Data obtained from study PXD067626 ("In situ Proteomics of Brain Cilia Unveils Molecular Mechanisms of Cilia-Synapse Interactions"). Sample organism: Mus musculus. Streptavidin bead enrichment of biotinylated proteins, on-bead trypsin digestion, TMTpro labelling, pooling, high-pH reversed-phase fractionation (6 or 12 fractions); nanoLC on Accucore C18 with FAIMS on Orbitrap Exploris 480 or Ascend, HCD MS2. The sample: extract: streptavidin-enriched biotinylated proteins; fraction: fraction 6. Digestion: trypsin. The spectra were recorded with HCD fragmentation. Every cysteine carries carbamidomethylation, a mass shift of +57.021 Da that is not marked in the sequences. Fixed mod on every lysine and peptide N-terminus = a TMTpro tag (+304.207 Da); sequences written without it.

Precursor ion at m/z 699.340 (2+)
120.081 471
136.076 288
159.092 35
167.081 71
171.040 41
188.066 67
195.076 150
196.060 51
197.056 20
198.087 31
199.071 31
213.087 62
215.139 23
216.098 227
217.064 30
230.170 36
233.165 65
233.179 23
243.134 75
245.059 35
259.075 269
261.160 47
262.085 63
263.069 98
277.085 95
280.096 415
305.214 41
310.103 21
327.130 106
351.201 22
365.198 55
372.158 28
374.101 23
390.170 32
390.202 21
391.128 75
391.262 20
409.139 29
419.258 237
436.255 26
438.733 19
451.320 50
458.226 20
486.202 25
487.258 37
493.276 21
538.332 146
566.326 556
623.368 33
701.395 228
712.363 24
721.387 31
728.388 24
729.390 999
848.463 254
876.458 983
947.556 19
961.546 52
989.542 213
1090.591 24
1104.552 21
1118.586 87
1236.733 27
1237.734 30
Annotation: b3 729.390; b4 876.458; b2 566.326; immonium F 120.081; y2 280.096; immonium Y 136.076; int(EM[+15.9949]-H2O) 259.075; a4 848.463; b1 419.258; a3 701.395; y2-CH4SO 216.098; b5 989.542; a2 538.332; y2-NH3 263.069; int(EM[+15.9949]) 277.085; b6 1118.586; int(LE) 243.134; y3-H2O 391.128; int(FL-CO) 233.165; y2-H2O 262.085; a5 961.546; int(FL) 261.160; tag ion 305.214; int(LEM[+15.9949]) 390.170; y3 409.139; int(LEM[+15.9949]-H2O) 372.158; a6 1090.591; b3-NH3 712.363; int(LE-CO) 215.139; int(FLE) 390.202; y4-CH4SO 458.226; a1 391.262
Best candidate: NFYFLEM[+15.9949]N [0.99]
PTMs: oxidation on M7 | Formula: C59[13C]7H93N11[15N]2O18S | Explained intensity: 83% | Organism: Mus musculus | Neutral mass: 1396.665 Da | Peptide ends: one end was not made by the enzyme